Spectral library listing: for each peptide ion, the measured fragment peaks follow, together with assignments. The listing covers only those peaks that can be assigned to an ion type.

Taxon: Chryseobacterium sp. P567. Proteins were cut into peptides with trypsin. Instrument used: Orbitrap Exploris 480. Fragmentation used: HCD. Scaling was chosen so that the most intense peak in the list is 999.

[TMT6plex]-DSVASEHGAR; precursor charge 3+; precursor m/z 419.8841
110.071	999	immonium H
175.119	242	y1
220.621	687	y4++
230.170	186	whole tag
276.137	98	y5-H2O++
303.178	714	y3
345.197	146	b1
364.176	130	y7++
414.217	153	b2-H2O
432.228	670	b2
440.236	511	y4
503.302	262	a3
531.297	716	b3
569.278	222	y5
602.335	333	b4
656.309	228	y6
671.354	149	b5-H2O
689.364	276	b5
727.348	210	y7
790.410	107	a6
818.405	228	b6
Confidence: very strong, 99%

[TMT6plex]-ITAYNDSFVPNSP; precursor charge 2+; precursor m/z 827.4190
116.070	213	y1
120.081	363	immonium F
136.076	76	immonium Y
169.133	15	internal VP-CO
184.108	130	internal PN-CO
185.092	444	y2-H2O
197.128	14	internal VP
203.102	265	y2
212.103	915	internal PN
230.077	26	internal ND
230.170	151	whole tag
278.113	16	internal YN
299.135	999	y3-H2O
300.119	81	y3-NH3
311.171	11	internal VPN
315.259	70	a1
317.145	79	y3
343.254	173	b1
393.139	20	internal YND
396.187	200	y4-H2O
397.171	142	y4-NH3
398.203	31	internal VPNS
414.198	517	y4
444.302	167	b2
487.344	39	a3
497.328	24	b3-H2O
513.265	24	y5
515.338	357	b3
650.407	54	a4
678.402	298	b4
764.449	19	a5
792.444	144	b5
889.460	11	b6-H2O
890.444	16	b6-NH3
907.471	596	b6
966.508	68	a7
976.492	292	b7-H2O
994.503	759	b7
1113.576	481	a8
1123.561	238	b8-H2O
1141.572	803	b8
1212.645	157	a9
1222.627	17	b9-H2O
1223.611	18	b9-NH3
1240.640	350	b9
Confidence: very strong, 99%

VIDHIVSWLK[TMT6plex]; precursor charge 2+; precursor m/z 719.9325
110.071	577	immonium H
159.092	51	immonium W
185.165	103	a2
213.160	47	b2
223.155	167	internal HI-CO
225.098	179	internal DH-CO
229.118	12	internal ID
230.170	258	whole tag
251.150	117	internal HI
253.093	330	internal DH
274.119	16	internal SW
328.186	31	b3
350.218	32	internal HIV
366.177	287	internal IDH
376.276	484	y1
437.251	460	a4
447.235	43	b4-H2O
465.245	646	b4
479.261	45	internal IDHI
489.360	342	y2
550.335	205	a5
556.346	27	y7++
560.321	18	b5-H2O
578.329	244	b5
613.858	15	y8++
649.403	11	a6
658.416	12	y3-NH3
675.439	271	y3
677.398	71	b6
710.926	13	prec-H2O++
744.461	23	y4-H2O
746.418	32	b7-H2O
762.470	777	y4
764.429	29	b7
843.529	44	y5-H2O
861.538	999	y5
932.496	12	b8-H2O
950.506	13	b8
956.613	12	y6-H2O
974.622	309	y6
1111.681	29	y7
1226.709	26	y8
Confidence: very strong, 99%

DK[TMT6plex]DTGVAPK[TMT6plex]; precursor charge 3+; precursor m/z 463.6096
141.066	14	internal TG-H2O
157.097	27	internal GV
159.076	30	internal TG
230.170	178	whole tag
237.168	435	y2++
258.145	12	internal TGV
272.687	23	y3++
285.658	52	b3-H2O++
294.663	35	b3++
336.181	51	b4-H2O++
364.692	67	b5-H2O++
373.698	54	b5++
376.276	394	y1
414.228	17	b6-H2O++
423.232	32	b6++
449.744	30	b7-H2O++
458.750	22	b7++
473.293	44	b2
473.328	999	y2
526.355	17	y3-H2O
544.366	242	y3
570.309	24	b3-H2O
588.319	117	b3
643.431	18	y4
661.370	12	a4
671.356	25	b4-H2O
689.367	34	b4
700.456	21	y5
718.395	16	a5
728.376	18	b5-H2O
746.387	117	b5
845.455	69	b6
888.492	19	a7
916.491	41	b7
Confidence: very strong, 99%

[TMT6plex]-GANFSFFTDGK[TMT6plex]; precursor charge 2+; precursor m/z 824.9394
120.081	61	immonium F
230.170	999	whole tag
287.192	126	b1
330.234	62	a2
358.229	81	b2
376.276	163	y1
433.297	976	y2
472.271	160	b3
548.325	80	y3
591.344	110	a4
619.341	131	b4
649.371	97	y4
678.374	37	a5
706.372	154	b5
796.438	106	y5
815.931	117	prec-H2O++
853.439	136	b6
943.508	81	y6
1000.507	91	b7
1030.539	106	y7
1216.581	265	b9
Confidence: very strong, 99%